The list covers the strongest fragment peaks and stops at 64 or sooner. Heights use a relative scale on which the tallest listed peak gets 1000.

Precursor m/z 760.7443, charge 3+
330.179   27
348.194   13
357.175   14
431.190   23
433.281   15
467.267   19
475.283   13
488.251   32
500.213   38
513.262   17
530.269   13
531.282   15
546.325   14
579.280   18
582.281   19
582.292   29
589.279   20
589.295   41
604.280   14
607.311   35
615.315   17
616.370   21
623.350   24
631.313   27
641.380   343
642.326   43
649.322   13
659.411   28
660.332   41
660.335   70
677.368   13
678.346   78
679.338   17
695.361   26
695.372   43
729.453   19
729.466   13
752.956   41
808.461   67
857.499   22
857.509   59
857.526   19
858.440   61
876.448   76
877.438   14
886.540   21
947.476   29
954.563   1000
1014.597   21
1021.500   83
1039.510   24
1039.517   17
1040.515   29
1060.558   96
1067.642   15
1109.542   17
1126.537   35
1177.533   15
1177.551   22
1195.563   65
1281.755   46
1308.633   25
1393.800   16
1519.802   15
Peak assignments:
* 357.175 = int. LQD
* 488.251 = b5-H2O
* 582.292 = int. PGALQD
* 589.295 = b6-H2O
* 607.311 = b6
* 616.370 = y5
* 649.322 = int. PTYSSI
* 660.335 = b7-H2O
* 678.346 = b7
* 729.453 = y6
* 857.509 = y8
* 858.440 = b9-H2O
* 876.448 = b9
* 954.563 = y9
* 1021.500 = b10-H2O
* 1039.510 = b10
* 1040.515 = b10+i
* 1067.642 = y10
* 1126.537 = b11
* 1195.563 = b12-H2O
* 1308.633 = b13-H2O
Peptide call: FTGTVTAPTYSSIPGALQDILK
Estimated confidence: high, 90%
Competing matches: none
Modified residues: none | Formula: C104H166N24O33 | Intensity explained: 57% | Stretches of unproven order: F1-T6, P8-T9, G15-A16, Q18-K22

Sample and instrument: Species of origin: Chryseobacterium nematophagum. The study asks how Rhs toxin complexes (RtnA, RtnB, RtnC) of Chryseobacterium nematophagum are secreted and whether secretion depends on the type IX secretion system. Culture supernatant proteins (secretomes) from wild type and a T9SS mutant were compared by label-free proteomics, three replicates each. Conditions of this sample: material: culture supernatant (secreted proteins); time: overnight culture; extract: TCA precipitation. Protease: trypsin. Measured on timsTOF HT.